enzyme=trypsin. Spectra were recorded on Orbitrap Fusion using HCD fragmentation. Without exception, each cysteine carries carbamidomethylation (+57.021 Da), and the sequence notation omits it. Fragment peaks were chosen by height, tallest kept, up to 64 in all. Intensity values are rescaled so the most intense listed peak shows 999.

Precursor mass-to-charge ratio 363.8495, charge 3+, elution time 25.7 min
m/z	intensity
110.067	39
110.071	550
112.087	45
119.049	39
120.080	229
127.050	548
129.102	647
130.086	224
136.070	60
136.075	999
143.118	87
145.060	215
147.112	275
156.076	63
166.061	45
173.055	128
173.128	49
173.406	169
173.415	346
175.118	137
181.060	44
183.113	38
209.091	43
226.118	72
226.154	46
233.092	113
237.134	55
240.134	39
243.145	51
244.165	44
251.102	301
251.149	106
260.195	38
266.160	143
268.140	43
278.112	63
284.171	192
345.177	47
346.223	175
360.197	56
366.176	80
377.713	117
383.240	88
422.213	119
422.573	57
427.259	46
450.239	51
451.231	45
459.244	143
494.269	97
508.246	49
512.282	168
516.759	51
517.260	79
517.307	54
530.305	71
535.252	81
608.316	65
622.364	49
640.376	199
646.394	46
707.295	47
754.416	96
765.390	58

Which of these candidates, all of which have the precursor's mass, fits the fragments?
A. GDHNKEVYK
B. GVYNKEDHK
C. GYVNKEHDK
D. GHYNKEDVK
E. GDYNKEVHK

GDYNKEVHK, listed as E. Match counts for b and y ions: 4 for A, 3 for B, 2 for C, 2 for D and 11 for E.

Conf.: near certain, 99%
Ions assigned:
m/z 110.071: immonium H
m/z 129.102: y1-H2O
m/z 130.086: y1-NH3
m/z 136.075: immonium Y
m/z 145.060: a2
m/z 147.112: y1
m/z 173.055: b2
m/z 237.134: int. VH
m/z 243.145: int. NK
m/z 266.160: y2-H2O
m/z 278.112: int. YN
m/z 284.171: y2
m/z 366.176: int. EVH
m/z 377.713: y6 2+
m/z 383.240: y3
m/z 450.239: y7-H2O 2+
m/z 459.244: y7 2+
m/z 494.269: y4-H2O
m/z 508.246: y8-NH3 2+
m/z 512.282: y4
m/z 516.759: y8 2+
m/z 535.252: int. YNKE
m/z 622.364: y5-H2O
m/z 640.376: y5
m/z 707.295: b6
m/z 754.416: y6